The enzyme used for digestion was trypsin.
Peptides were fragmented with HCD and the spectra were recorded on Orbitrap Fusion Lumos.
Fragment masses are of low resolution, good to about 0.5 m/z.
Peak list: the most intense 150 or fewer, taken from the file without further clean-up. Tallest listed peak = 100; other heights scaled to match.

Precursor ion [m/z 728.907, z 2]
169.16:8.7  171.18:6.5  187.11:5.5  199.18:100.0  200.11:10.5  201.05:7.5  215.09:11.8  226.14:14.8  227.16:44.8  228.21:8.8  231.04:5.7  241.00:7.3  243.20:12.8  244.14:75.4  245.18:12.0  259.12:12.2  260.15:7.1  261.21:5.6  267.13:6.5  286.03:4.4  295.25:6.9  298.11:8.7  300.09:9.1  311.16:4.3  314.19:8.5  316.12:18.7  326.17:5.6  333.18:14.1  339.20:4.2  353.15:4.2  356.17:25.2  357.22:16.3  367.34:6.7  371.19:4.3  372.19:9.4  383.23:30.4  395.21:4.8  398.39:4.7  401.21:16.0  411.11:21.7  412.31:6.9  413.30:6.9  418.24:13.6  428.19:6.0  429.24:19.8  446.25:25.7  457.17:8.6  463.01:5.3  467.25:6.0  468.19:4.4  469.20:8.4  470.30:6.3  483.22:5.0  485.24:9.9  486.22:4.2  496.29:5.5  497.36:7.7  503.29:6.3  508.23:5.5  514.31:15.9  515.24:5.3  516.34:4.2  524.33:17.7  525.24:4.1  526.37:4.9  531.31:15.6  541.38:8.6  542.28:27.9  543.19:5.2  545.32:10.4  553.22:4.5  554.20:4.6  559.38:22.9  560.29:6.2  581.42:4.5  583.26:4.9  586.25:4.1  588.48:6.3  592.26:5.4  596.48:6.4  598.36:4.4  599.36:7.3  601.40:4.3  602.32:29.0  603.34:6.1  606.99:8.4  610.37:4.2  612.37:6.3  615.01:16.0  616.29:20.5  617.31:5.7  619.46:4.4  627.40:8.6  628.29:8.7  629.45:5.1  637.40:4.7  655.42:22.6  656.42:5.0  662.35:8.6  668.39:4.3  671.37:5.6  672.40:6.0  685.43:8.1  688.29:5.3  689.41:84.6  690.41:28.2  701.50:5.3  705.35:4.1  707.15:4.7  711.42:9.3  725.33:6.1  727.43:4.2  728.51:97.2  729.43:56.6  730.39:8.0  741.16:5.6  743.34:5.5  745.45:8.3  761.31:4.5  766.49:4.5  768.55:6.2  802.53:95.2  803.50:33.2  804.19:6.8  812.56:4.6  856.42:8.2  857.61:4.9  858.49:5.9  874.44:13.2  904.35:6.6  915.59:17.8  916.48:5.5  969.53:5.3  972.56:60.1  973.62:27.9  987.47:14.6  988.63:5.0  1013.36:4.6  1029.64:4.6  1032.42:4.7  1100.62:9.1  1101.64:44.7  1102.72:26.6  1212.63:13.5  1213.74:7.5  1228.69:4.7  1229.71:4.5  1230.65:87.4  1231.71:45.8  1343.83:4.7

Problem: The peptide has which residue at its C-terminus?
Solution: Lysine [K].

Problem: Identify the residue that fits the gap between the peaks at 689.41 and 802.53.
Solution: Measured gap 113.12 versus residue mass 113.08: a match to leucine or isoleucine (L/I).

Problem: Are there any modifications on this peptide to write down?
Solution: No.

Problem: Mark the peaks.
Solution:
199.18  a2+
226.14  y2-H2O+
227.16  b2+
244.14  y2+
356.17  b3+
357.22  y3+
467.25  b4-H2O+
485.24  b4+
486.22  b4+ isotope
514.31  a5+
524.33  b5-H2O+
525.24  b5-H2O+ isotope
542.28  b5+
543.19  b5+ isotope
545.32  y5+
602.32  y6+
603.34  y6+ isotope
627.40  a6+
637.40  b6-H2O+
655.42  b6+
656.42  b6+ isotope
671.37  y7-H2O+
689.41  y7+
690.41  y7+ isotope
768.55  b7+
802.53  y8+
803.50  y8+ isotope
915.59  y9+
916.48  y9+ isotope
969.53  b10+
972.56  y10+
973.62  y10+ isotope
1100.62  b11+
1101.64  y11+
1102.72  y11+ isotope
1212.63  y12-H2O+
1230.65  y12+
1231.71  y12+ isotope

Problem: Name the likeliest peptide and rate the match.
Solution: LIEEGIISGGMIPK, firm

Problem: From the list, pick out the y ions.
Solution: y2, y3, y5, y6, y7, y8, y9, y10, y11 and y12.

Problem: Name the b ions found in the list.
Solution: b2, b3, b4, b5, b6, b7, b10 and b11.

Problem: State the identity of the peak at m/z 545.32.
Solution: The ion observed at m/z 545.32 is y5+. It represents the last 5 residues (GMIPK), charge 1+.